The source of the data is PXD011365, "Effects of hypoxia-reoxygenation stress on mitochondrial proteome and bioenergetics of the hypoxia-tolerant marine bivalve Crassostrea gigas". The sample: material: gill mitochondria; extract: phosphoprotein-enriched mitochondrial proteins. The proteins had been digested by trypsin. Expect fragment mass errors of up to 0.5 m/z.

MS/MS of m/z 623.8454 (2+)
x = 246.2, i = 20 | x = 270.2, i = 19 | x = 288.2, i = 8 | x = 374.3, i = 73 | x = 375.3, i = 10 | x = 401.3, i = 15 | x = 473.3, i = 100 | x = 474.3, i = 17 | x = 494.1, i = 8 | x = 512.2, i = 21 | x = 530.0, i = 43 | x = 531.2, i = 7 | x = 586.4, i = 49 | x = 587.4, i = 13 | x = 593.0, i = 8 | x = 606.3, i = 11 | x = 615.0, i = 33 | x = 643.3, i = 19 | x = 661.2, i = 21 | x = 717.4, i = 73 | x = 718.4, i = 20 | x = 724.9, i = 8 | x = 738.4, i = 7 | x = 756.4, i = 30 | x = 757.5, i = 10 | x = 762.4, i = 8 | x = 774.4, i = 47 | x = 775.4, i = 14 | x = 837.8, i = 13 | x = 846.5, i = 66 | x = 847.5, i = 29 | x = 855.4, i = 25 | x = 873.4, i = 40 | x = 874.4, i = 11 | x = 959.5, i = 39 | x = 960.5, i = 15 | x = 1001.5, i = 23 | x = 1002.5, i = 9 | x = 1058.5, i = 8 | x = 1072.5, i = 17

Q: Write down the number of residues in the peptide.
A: Length: 11 residues.

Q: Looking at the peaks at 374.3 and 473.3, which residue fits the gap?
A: The step is 99.0; valine (V) has residue mass 99.1 and matches it.

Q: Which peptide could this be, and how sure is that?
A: TSVLEMIVQAR (almost certain)

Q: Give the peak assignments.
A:
ion	m/z
y2	246.2
b3-H2O	270.2
b3	288.2
y3	374.3
y3 13C	375.3
b4	401.3
y4	473.3
y4 13C	474.3
b5-H2O	512.2
y9++	530.0
y5	586.4
y5 13C	587.4
prec-H2O++	615.0
b6-H2O	643.3
b6	661.2
y6	717.4
y6 13C	718.4
b7-H2O	756.4
b7-H2O 13C	757.5
b7	774.4
b7 13C	775.4
y7	846.5
y7 13C	847.5
b8-H2O	855.4
b8	873.4
b8 13C	874.4
y8	959.5
y8 13C	960.5
b9	1001.5
b9 13C	1002.5
y9	1058.5
b10	1072.5